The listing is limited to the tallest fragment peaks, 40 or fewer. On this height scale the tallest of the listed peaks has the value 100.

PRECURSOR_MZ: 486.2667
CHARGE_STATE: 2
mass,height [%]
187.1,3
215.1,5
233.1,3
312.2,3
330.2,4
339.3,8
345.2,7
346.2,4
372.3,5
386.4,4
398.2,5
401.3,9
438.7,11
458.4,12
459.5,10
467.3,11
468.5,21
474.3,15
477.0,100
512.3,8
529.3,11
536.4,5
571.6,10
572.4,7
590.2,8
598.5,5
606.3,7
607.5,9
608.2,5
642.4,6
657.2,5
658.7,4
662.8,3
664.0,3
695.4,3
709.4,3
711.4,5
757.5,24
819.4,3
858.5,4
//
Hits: {"LTDIQYGR[+6.0201]": "99%"}
Molecular formula: C36[13C]6H68N12O14
Theoretical neutral mass: 970.5179 Da
Precursor error: +0.9 ppm
Explained intensity: 47%
Bonds covered: 5 of 7
Species: Homo sapiens
Ions assigned: 187.1 = a(2), 215.1 = b(2), 312.2 = b(3)-H2O, 330.2 = b(3), 401.3 = y(3), 477.0 = precursor-H2O^2, 512.3 = y(4)-NH3, 529.3 = y(4), 642.4 = y(5), 757.5 = y(6), 858.5 = y(7)

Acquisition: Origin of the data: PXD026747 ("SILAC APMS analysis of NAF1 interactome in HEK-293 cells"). Species sampled: Homo sapiens. Experimental condition: strain: Flp-In T-REx 293; material: cells; time: 3 h induction. The digest was prepared with trypsin. Mass spectrometer used: LTQ Orbitrap Elite. Fragment m/z values are accurate only to about 0.5.